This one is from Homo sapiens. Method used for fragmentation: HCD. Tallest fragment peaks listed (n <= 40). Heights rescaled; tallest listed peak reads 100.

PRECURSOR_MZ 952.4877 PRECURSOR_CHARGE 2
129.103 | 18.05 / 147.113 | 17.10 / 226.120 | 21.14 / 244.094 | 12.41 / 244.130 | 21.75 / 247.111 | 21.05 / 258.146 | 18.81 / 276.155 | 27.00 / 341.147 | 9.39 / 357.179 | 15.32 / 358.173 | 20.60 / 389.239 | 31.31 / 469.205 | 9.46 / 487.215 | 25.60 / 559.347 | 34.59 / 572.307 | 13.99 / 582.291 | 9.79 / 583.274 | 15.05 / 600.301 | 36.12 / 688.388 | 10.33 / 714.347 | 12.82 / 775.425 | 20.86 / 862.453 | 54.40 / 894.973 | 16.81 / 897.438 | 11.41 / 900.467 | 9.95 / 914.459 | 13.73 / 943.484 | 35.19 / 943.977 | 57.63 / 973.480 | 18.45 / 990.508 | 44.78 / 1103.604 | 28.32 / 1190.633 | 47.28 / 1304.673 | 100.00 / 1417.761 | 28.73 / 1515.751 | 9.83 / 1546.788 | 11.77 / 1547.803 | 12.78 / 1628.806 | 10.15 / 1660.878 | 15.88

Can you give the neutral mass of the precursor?
It is 1902.961 Da, since (m/z − 1.00728) × 2 gives that value.

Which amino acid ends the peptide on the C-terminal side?
Lysine, symbol K.

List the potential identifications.
* DKNEINSLQSSEGLLEK, 99%

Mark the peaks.
129.103 y1-H2O | 147.113 y1 | 226.120 b2-H2O | 244.094 int(NE) | 244.130 b2 | 258.146 y2-H2O | 276.155 y2 | 341.147 b3-NH3 | 357.179 int(NEI) | 358.173 b3 | 389.239 y3 | 469.205 b4-H2O | 487.215 b4 | 559.347 y5 | 572.307 a5 | 582.291 b5-H2O | 583.274 b5-NH3 | 600.301 b5 | 688.388 y6 | 714.347 b6 | 775.425 y7 | 862.453 y8 | 894.973 y16^2 | 897.438 b8-NH3 | 914.459 b8 | 943.484 precursor-H2O^2 | 943.977 precursor-NH3^2 | 973.480 y9-NH3 | 990.508 y9 | 1103.604 y10 | 1190.633 y11 | 1304.673 y12 | 1417.761 y13 | 1515.751 b14 | 1546.788 y14 | 1547.803 y14+i | 1628.806 b15

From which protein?
Mediator of RNA polymerase II transcription subunit 17 (MED17, Q9NVC6), residues 414 to 430.

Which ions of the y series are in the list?
y1, y2, y3, y5, y6, y7, y8, y9, y10, y11, y12, y13, y14 and y16.

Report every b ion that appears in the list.
b2, b3, b4, b5, b6, b8, b14 and b15.

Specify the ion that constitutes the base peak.
That peak, m/z 1304.673, is y12: the last 12 residues (NSLQSSEGLLEK), charge 1+.